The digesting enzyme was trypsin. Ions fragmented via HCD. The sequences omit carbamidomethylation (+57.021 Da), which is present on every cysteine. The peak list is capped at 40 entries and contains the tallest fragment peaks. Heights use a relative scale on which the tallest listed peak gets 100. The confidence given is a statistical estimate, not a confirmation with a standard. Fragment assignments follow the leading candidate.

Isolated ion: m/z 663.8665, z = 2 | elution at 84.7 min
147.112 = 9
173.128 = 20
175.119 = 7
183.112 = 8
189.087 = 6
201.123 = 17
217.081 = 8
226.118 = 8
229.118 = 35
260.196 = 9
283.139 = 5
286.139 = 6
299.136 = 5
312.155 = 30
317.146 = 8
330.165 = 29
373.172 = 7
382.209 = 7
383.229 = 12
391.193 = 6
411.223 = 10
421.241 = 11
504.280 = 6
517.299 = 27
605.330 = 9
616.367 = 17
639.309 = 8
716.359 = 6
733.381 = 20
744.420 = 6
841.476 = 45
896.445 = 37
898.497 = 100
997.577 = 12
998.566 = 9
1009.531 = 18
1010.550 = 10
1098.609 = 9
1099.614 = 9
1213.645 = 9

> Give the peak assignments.
y1 +K (147.112), y2 +L (260.196), y5 +GAE (517.299), y6 +V (616.367), y7 +Q (744.420), y8 +P (841.476), y8++ (421.241), y9 +G (898.497), y11 +TV (1098.609), y12 +D (1213.645), b2 +ID (229.118), b3 +T (330.165), b3-H2O (312.155), b4-H2O (411.223), a2 (201.123), int. DT-CO (189.087), int. DT (217.081), int. PQ (226.118), int. GPQ (283.139), int. DTVG (373.172), int. VGPQ (382.209), y11 M+1 (1099.614)

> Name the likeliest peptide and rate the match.
IDTVGPQVGAELK
Reliability: near certain